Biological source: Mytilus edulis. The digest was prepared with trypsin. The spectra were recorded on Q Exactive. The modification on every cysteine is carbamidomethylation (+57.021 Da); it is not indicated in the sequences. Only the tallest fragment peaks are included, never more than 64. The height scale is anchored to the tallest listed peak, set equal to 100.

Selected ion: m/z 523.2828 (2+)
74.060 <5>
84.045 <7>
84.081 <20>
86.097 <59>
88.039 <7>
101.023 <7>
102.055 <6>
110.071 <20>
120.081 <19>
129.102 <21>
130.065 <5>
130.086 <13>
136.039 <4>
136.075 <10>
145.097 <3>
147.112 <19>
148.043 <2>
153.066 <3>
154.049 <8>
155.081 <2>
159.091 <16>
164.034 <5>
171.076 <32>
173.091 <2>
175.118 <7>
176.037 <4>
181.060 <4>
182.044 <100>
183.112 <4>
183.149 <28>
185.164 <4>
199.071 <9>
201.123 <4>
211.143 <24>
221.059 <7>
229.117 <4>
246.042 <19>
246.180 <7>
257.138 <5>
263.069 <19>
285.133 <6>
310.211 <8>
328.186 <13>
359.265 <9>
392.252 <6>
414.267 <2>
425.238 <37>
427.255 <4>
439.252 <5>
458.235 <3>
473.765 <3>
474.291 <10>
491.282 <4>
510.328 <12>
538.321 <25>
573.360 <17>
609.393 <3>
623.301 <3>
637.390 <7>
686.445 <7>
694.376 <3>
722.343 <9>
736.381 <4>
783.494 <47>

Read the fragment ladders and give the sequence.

In neutral form, the 2+ precursor at m/z 523.2828 has a mass of 1044.551 Da.

y ladder (C-terminus first), start = water + proton (19.018):
y1 147.112: +128.094 = K
y2 246.180: +99.068 = V
y3 359.265: +113.085 = L/I
y4 474.291: +115.026 = D
y5 573.360: +99.069 = V
y6 686.445: +113.085 = L/I
y7 783.494: +97.049 = P
Last y ion to whole peptide (MH+): 262.06 = perhaps D + M(+15.99), or M + M (order unknown)

From these steps alone: [262.06]PLVDLVK. L stands for leucine or isoleucine, which have the same mass.

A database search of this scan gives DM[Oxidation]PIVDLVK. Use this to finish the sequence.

262.06 = DM[Oxidation] (calculated 262.062)
Its calculated mass is 1044.553 Da, and the precursor gives 1044.551.

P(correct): 0.99
Peak annotations:
- imm K-NH3, 84.081
- imm L/I, 86.097
- a1, 88.039
- y1-H2O, 129.102
- y1-NH3, 130.086
- y1, 147.112
- b2-CH4SO, 199.071
- y2, 246.180
- b2, 263.069
- int(PIV), 310.211
- int(IVD), 328.186
- y3, 359.265
- y7^2+, 392.252
- int(PIVD), 425.238
- int(VDLV), 427.255
- y4, 474.291
- parent-CH4SO^2+, 491.282
- int(PIVDL), 538.321
- y5, 573.360
- b6-CH4SO, 623.301
- int(PIVDLV), 637.390
- y6, 686.445
- b7-CH4SO, 736.381
- y7, 783.494